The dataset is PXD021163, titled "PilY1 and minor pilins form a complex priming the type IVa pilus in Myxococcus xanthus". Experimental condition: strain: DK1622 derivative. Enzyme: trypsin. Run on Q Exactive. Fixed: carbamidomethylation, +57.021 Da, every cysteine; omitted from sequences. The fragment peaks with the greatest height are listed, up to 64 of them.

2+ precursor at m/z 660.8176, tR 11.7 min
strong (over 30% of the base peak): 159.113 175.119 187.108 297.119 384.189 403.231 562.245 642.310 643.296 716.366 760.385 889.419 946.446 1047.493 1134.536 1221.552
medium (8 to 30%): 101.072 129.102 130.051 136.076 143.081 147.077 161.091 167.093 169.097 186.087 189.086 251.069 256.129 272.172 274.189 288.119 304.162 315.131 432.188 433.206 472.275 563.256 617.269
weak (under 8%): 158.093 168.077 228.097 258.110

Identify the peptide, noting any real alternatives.
* VSSTGEVVEEER (prob. 99%)

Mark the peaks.
158.093 = y_1-17 | 159.113 = a_2 | 161.091 = internal-ST-28 | 169.097 = b_2-18 | 175.119 = y_1 | 187.108 = b_2 | 189.086 = internal-ST | 256.129 = b_3-18 | 288.119 = internal-TGE | 304.162 = y_2 | 433.206 = y_3 | 562.245 = y_4 | 642.310 = b_7-18 | 643.296 = y_5-18 | 760.385 = y_6 | 889.419 = y_7 | 946.446 = y_8 | 1047.493 = y_9 | 1134.536 = y_10 | 1221.552 = y_11

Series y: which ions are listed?
y1, y2, y3, y4, y6, y7, y8, y9, y10 and y11.

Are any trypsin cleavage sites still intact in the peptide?
No missed sites.

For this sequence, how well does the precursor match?
Calculation gives m/z 660.8175, hence an error of +0.1 ppm.